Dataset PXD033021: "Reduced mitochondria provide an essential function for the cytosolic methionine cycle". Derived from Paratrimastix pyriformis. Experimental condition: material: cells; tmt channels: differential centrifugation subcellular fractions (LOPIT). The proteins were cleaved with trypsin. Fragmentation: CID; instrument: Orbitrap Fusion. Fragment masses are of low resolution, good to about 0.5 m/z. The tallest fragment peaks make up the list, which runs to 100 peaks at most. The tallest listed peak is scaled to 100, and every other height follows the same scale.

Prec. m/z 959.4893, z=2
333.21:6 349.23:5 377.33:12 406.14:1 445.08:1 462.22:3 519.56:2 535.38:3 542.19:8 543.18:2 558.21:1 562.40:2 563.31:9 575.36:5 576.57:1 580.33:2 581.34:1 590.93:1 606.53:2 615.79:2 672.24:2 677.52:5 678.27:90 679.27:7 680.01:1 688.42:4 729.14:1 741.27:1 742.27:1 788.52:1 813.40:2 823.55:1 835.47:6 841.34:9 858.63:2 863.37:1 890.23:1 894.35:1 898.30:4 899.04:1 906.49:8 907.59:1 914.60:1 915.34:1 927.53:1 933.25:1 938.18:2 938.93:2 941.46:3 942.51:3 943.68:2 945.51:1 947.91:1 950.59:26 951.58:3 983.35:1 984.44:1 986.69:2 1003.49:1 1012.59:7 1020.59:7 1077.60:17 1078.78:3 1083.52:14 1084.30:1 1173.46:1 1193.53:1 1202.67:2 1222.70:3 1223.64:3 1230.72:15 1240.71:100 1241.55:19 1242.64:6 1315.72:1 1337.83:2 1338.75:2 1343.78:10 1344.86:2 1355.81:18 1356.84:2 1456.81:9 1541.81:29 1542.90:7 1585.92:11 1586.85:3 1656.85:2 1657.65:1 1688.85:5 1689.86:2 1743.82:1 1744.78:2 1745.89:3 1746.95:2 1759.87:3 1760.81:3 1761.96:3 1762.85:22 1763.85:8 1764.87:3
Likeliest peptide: [TMT6plex]-FWDYGNAFLLEASR (0.99)
Formula: C88[13C]4H129N20[15N]O24; Mass error: +0.9 ppm; Explained intensity: 76%; Bonds covered: 11 of 13; Taxon: Paratrimastix pyriformis; Observed mass: 1916.964 Da; Order not shown by the fragments: A12-R14
Annotated peaks:
  1240.71 y11
  678.27 b3
  1541.81 y13
  950.59 precursor-H2O 2+
  1241.55 y11 isotope
  1355.81 y12
  1077.60 y10
  1230.72 b8
  1083.52 b7
  377.33 b1
  1585.92 b11
  1343.78 b9
  563.31 b2
  1456.81 b10
  841.34 b4
  906.49 y8
  1012.59 b6
  679.27 b3 isotope
  1542.90 y13 isotope
  1020.59 y9
  333.21 y3
  835.47 y7
  575.36 y5
  349.23 a1
  688.42 y6
  898.30 b5
  1223.64 y11-NH3
  1586.85 b11 isotope
  462.22 y4
  1222.70 y11-H2O
  1078.78 y10 isotope
  535.38 a2
  1337.83 y12-H2O
  1202.67 a8
  1356.84 y12 isotope
  1344.86 b9 isotope
  907.59 y8 isotope